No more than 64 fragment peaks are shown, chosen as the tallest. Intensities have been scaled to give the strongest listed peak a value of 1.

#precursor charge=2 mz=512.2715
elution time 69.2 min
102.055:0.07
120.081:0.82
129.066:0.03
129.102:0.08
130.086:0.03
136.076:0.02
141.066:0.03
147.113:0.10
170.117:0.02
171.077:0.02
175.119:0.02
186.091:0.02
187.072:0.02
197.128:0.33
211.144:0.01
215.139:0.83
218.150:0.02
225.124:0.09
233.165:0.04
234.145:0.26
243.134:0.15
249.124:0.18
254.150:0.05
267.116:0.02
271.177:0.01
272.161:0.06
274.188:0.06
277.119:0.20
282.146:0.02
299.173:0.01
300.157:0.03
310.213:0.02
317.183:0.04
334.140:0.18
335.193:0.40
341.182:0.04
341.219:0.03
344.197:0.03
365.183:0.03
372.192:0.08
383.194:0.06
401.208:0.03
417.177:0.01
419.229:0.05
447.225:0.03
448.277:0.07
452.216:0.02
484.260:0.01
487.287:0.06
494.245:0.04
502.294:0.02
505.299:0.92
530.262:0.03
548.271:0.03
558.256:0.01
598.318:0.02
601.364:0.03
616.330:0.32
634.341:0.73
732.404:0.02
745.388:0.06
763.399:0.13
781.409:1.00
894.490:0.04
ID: ELFEGLTSK, very high, 99%
Mods: none | Theoretical neutral mass: 1022.5284 Da | Precursor mass error: +0.0 ppm | Cleavages seen: 8 of 8 | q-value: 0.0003 | From protein: Pyruvate kinase (g.25095, A0A1B6G1K6) | Residues: 443-451
Matched peaks: 147.113 = y1+; 234.145 = y2+; 335.193 = y3+; 448.277 = y4+; 505.299 = y5+; 634.341 = y6+; 781.409 = y7+; 894.490 = y8+; 243.134 = b2+; 129.102 = y1-H2O+; 130.086 = y1-NH3+; 317.183 = y3-H2O+; 487.287 = y5-H2O+; 616.330 = y6-H2O+; 763.399 = y7-H2O+; 225.124 = b2-H2O+; 372.192 = b3-H2O+; 558.256 = b5-H2O+; 102.055 = a1+; 215.139 = a2+; 187.072 = int EG; 249.124 = int FE-CO; 254.150 = int GLT-H2O; 272.161 = int GLT; 277.119 = int FE; 282.146 = int EGL-H2O; 300.157 = int EGL; 334.140 = int FEG; 447.225 = int LFEG; 120.081 = Imm-F

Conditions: The sample: organism: Cuerna striata; material: spermatostyles (pooled from several males); extract: SDS-PAGE gel slice, in-gel tryptic digest; fraction: gel slice 3. Digestion of the proteins employed trypsin. The mass spectrometer was Orbitrap Fusion Lumos.